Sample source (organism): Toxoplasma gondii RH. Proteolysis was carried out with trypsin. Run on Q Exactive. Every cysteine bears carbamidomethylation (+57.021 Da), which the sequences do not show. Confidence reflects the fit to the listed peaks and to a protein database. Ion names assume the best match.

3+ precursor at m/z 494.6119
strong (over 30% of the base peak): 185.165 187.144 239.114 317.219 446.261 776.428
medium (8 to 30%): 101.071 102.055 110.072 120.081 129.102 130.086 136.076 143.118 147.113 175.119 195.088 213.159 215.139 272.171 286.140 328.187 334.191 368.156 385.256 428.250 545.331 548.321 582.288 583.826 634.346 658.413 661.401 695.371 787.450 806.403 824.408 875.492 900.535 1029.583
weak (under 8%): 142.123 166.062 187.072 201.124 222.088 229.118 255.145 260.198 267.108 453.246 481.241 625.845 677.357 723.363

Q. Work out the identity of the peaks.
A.
ion	m/z
Imm-E	102.055
Imm-H	110.072
y1-H2O+	129.102
y1-NH3+	130.086
y1+	147.113
internal-LV-CO	185.165
internal-EG	187.072
a2+	187.144
internal-VE-CO	201.124
internal-LV	213.159
b2+	215.139
internal-VE	229.118
internal-TH	239.114
y2+	260.198
internal-HE	267.108
internal-VEG	286.140
y3+	317.219
internal-THE	368.156
y4-H2O+	428.250
y4+	446.261
b4+	453.246
internal-LTHE	481.241
y5+	545.331
b5+	582.288
y10++	583.826
y11++	634.346
y6+	658.413
b6-H2O+	677.357
b6+	695.371
y7+	787.450
b7-H2O+	806.403
b7+	824.408
y8+	900.535
y9+	1029.583

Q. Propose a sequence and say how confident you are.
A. {"TLTHELELVEGLK": "almost certain"}

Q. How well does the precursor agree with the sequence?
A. The calculated m/z equals 494.6118; accordingly, the error equals +0.1 ppm.

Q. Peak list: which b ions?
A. b2, b4, b5, b6 and b7.

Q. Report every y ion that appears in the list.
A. y1, y2, y3, y4, y5, y6, y7, y8, y9, y10 and y11.

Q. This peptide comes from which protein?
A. Heat shock protein 60 (BN1205_004250, B9PPQ1), residues 204 to 216.